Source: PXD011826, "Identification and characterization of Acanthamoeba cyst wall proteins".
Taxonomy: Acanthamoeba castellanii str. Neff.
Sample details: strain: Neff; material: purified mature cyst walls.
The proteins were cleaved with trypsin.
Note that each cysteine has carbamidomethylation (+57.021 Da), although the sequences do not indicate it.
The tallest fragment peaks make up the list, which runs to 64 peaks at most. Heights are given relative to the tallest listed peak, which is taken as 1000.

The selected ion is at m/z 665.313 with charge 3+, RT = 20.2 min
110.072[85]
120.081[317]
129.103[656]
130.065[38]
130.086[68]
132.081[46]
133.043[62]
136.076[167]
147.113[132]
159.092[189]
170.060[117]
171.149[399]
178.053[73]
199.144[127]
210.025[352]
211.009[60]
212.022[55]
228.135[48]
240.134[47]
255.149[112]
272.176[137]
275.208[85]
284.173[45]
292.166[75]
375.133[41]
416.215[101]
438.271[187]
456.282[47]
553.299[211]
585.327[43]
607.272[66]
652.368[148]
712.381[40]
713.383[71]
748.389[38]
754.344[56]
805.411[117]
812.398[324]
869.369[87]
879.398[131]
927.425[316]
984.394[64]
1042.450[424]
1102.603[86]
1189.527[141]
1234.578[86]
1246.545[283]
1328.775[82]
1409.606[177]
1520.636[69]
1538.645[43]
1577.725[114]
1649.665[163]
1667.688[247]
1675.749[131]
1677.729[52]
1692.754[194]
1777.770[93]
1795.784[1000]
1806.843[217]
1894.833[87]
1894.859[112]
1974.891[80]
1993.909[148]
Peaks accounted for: 120.081 (imm. F), 129.103 (y1-H2O+), 130.086 (y1-NH3+), 133.043 (imm. C(cam)), 136.076 (imm. Y), 147.113 (y1+), 171.149 (a2+), 199.144 (b2+), 275.208 (y2+), 292.166 (int(YK)), 375.133 (int(DCV)), 438.271 (y3+), 456.282 (b4+), 553.299 (y4+), 585.327 (b5+), 652.368 (y5+), 748.389 (b6+), 805.411 (b7+), 812.398 (y6+), 927.425 (y7+), 1042.450 (y8+), 1189.527 (y9+), 1246.545 (y10+), 1409.606 (y11+), 1520.636 (y12-H2O+), 1538.645 (y12+), 1667.688 (y13+), 1777.770 (y14-H2O+), 1795.784 (y14+), 1894.859 (y15+)
Interpretation: VVKEEYGFDDCVDYKK [secure]
Monoisotopic mass: 1992.9139 Da
Share of listed intensity explained: 64%
Cleavages seen: 15 of 15
Taxon: Acanthamoeba castellanii
Neutral mass: 1992.917 Da
Residues the ladder does not order: none